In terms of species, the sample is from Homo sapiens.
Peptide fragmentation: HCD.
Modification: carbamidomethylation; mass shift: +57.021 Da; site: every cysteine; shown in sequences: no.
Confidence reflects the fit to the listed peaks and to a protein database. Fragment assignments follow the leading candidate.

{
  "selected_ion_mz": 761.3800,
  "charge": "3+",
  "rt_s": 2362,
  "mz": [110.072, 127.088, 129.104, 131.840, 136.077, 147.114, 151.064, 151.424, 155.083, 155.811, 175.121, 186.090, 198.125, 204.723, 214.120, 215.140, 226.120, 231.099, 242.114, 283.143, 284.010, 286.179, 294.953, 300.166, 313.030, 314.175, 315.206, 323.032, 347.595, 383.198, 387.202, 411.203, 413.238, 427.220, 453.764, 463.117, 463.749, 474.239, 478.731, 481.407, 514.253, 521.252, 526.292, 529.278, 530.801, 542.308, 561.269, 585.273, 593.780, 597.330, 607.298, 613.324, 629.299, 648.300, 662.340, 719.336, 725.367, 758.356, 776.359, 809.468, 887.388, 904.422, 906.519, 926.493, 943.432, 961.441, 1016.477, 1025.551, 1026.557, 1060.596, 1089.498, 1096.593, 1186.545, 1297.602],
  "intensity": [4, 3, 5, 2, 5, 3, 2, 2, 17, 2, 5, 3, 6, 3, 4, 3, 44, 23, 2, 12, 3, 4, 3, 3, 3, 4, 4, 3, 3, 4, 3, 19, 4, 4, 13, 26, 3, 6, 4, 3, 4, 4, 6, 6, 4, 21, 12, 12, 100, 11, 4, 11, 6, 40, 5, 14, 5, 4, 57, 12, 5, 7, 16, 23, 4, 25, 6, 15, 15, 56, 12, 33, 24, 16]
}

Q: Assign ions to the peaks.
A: 231.099 -> y2; 387.202 -> y3; 474.239 -> y4; 561.269 -> y5; 648.300 -> y6; 719.336 -> y7; 776.359 -> y8; 904.422 -> y9; 961.441 -> y10; 1089.498 -> y12; 1186.545 -> y13; 593.780 -> y13^2; 629.299 -> y14^2; 314.175 -> b3; 413.238 -> b4; 597.330 -> b6; 926.493 -> b9; 1025.551 -> b10; 1096.593 -> b11; 758.356 -> y8-H2O; 887.388 -> y9-NH3; 943.432 -> y10-H2O; 585.273 -> y13-NH3^2; 286.179 -> a3; 127.088 -> PG-CO internal; 155.083 -> PG internal; 186.090 -> GQ internal; 226.120 -> APG internal; 283.143 -> PGAG internal; 411.203 -> PGAGQ internal; 427.220 -> PSLE internal; 526.292 -> PSLEV internal; 1026.557 -> b10 iso1

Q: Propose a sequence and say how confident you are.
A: VN[Deamidated]VVSPSLEVAPGAGQGASSSRPD (confidence 0.90)

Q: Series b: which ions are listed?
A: b3, b4, b6, b9, b10 and b11.

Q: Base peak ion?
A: The ion y13^2 gives the peak at m/z 593.780; it corresponds to the last 13 residues (PGAGQGASSSRPD), charge 2+.